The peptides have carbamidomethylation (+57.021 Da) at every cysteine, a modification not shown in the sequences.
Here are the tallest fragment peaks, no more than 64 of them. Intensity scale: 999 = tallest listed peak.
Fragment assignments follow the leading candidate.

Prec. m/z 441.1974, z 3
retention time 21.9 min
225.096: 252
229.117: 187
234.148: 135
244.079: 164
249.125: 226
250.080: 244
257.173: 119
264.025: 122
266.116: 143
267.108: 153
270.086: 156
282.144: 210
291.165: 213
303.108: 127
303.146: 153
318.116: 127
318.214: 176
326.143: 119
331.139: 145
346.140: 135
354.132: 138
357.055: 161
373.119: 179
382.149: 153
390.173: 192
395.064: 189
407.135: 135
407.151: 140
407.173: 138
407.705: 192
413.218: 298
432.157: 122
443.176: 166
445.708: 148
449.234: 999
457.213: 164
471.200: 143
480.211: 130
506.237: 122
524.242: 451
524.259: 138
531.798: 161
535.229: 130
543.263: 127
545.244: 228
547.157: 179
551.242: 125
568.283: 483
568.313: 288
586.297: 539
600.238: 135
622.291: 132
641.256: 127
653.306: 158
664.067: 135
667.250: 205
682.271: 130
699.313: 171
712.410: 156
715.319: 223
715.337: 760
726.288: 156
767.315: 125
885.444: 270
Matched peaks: 234.148 is y(2), 291.165 is y(3), 449.234 is y(5), 586.297 is y(6), 715.337 is y(7), 407.705 is y(8)++, 885.444 is y(9), 568.283 is y(6)-H2O, 249.125 is a(2)
Top candidate: FECAVEHSAGSK - high, 99%
Modifications: only the fixed ones
Monoisotopic mass: 1320.5769 Da
Precursor mass error: -4.9 ppm
Explained intensity: 29%
Bond coverage: 7 of 11
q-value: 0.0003
Residues the ladder does not order: F1-C3, S8-A9, S11-K12

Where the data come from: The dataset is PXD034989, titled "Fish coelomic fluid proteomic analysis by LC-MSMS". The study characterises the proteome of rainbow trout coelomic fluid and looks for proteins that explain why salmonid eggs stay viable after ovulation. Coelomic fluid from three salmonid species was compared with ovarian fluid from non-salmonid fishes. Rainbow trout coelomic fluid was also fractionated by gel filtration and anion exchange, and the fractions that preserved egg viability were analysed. Digestion of the proteins employed trypsin. Measured on timsTOF Pro.